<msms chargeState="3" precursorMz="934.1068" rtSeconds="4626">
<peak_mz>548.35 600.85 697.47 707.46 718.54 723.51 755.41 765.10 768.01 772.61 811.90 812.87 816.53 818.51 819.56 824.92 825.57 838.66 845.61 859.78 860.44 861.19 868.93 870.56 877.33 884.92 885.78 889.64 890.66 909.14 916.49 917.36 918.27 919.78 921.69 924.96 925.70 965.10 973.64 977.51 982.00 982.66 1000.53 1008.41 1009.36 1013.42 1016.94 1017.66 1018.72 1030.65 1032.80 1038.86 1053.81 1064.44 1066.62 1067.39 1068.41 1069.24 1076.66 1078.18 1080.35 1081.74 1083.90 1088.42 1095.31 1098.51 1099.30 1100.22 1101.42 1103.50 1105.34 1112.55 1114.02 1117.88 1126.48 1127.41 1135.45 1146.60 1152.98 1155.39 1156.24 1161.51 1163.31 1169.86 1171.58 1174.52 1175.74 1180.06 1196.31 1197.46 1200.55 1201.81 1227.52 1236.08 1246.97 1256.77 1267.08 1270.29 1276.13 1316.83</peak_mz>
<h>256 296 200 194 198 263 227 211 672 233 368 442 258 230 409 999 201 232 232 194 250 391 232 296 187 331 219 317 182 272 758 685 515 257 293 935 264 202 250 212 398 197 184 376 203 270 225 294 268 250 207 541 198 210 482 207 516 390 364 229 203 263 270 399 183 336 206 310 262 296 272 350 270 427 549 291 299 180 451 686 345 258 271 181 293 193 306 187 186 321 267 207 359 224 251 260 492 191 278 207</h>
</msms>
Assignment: YVISYVLENAPEEM(ox)EFFNSFIDK
Confidence in the match: 0.99
Mods: oxidation on M14; Calculated mass: 2799.2990 Da; Mass error: -0.1 ppm; Share of listed intensity explained: 12%; Bonds covered: 10 of 22; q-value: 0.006; From protein: Asparagine--tRNA ligase (asnC, Q185B5); Location: 271-293; Observed mass: 2799.299 Da
Interpreted peaks: 723.51: y6 | 870.56: y7 | 1017.66: y8 | 1146.60: y9 | 824.92: y13²⁺ | 860.44: y14²⁺ | 982.00: y16²⁺ | 1038.86: y17²⁺ | 1088.42: y18²⁺ | 1169.86: y19²⁺

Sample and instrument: The sample originates from Clostridioides difficile 630. Sample details: strain: 630Δerm; material: cells; extract: cytosolic protein fraction; medium: brain heart infusion (BHI) complex medium; time: late exponential phase; internal standard: 15N-labelled cells grown on 15N-CDCM. The peptides come from proteins digested with trypsin. Mass spectrometer LTQ Orbitrap Velos, fragmentation CID. MS2 resolution: low (0.5 m/z tolerance).